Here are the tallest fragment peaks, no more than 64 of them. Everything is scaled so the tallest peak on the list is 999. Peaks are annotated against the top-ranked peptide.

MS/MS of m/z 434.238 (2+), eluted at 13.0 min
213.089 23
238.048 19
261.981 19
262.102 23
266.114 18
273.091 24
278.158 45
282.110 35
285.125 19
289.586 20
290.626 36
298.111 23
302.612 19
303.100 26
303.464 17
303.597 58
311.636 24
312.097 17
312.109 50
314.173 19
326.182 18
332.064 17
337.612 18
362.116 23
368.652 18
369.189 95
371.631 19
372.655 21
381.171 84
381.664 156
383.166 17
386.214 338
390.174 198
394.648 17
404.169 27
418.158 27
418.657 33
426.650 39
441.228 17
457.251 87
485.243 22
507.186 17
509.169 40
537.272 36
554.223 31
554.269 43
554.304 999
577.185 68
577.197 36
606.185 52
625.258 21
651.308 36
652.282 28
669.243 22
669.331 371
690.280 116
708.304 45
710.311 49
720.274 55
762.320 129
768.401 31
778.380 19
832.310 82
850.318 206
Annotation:
- y4, 386.21
- y5, 457.25
- y6, 554.30
- y7, 669.33
- y8, 768.40
- b3, 314.17
- y4-17, 369.19
- y6-17, 537.27
- int. DP, 213.09
Potential peptides:
  VVDPAPGGR [0.99]
Mods: none
Molecular formula: C37H62N12O12
Intensity explained: 46%
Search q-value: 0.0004
From protein: NADP-dependent malic enzyme (CCNA_03663, A0A0H3CFK2)
Neutral mass: 866.461 Da
Residues whose order the peaks leave open: P6-R9

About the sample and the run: The sample comes from Caulobacter vibrioides NA1000. Experimental condition: strain: NA1000; medium: PYE. Cleaved with trypsin. The mass spectrometer used for acquisition was timsTOF Pro.